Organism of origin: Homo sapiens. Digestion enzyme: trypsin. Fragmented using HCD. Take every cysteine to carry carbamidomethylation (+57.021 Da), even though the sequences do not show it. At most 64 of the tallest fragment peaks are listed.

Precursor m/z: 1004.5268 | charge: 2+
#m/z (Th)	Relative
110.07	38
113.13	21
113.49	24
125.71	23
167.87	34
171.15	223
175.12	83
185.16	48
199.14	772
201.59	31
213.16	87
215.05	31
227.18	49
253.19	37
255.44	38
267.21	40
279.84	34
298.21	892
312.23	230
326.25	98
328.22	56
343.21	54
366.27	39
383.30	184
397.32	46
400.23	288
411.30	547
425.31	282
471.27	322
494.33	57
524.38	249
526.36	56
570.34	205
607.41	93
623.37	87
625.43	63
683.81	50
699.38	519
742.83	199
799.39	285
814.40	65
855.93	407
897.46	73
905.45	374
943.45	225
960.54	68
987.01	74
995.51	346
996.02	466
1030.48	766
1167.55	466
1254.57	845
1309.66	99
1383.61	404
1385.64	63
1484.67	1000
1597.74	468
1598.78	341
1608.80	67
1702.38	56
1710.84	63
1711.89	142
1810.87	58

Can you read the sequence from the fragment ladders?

Taking the precursor at m/z 1004.5268 with its charge of 2+, we get a neutral mass of 2007.039 Da.

Series: y; read from: C-terminus; start: water plus a proton (19.018):
y1 175.12: +156.10 = R
y3 343.21: +168.09 = a gap (could be A + P, in either order)
y4 400.23: +57.02 = G
y5 471.27: +71.04 = A
y6 570.34: +99.07 = V
y7 699.38: +129.04 = E
y8 814.40: +115.02 = D
y9 943.45: +129.05 = E
y10 1030.48: +87.03 = S
y11 1167.55: +137.07 = H
y12 1254.57: +87.02 = S
y13 1383.61: +129.04 = E
y14 1484.67: +101.06 = T
y15 1597.74: +113.07 = L/I
y16 1710.84: +113.10 = L/I
Gap from the last y ion to MH+: 297.21 = a stretch of undetermined residues

b ions read from the N-terminal end; the starting point is a proton (1.007):
b2 199.14: +198.13 = perhaps V + V
b3 298.21: +99.07 = V
b4 411.30: +113.09 = L/I
b5 524.38: +113.08 = L/I
b6 625.43: +101.05 = T
b? 1309.66: +684.23 = a stretch of undetermined residues
b? 1608.80: +299.14 = a stretch of undetermined residues

That gives [198.13]VLLTESHSEDEVAG[168.09]R; these steps do not settle the rest. Mass does not tell L from I, so L stands for either.

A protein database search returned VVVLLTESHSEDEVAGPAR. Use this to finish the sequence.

198.13 Da is VV, whose residues add up to 198.137.
168.09 Da is PA, whose residues add up to 168.090.
Its calculated mass is 2007.027 Da, and the precursor gives 2007.039.

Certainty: 0.99
Peak labels: 1484.67 y14 | 298.21 b3 | 1254.57 y12 | 199.14 b2 | 1030.48 y10 | 411.30 b4 | 699.38 y7 | 1597.74 y15 | 996.02 precursor-NH3²⁺ | 1167.55 y11 | 855.93 y16²⁺ | 1383.61 y13 | 905.45 y17²⁺ | 995.51 precursor-H2O²⁺ | 471.27 y5 | 400.23 y4 | 799.39 y15²⁺ | 425.31 int(VVLL) | 524.38 b5 | 312.23 int(VVL) | 943.45 y9 | 171.15 a2 | 570.34 y6 | 742.83 y14²⁺ | 383.30 a4 | 1309.66 b12 | 326.25 int(VLL) | 607.41 b6-H2O | 213.16 int(VL) | 175.12 y1 | 960.54 b9-H2O | 1608.80 b15 | 814.40 y8 | 625.43 b6 | 1710.84 y16 | 328.22 int(LLT) | 343.21 y3 | 227.18 int(LL) | 185.16 int(VL-CO) | 110.07 immonium H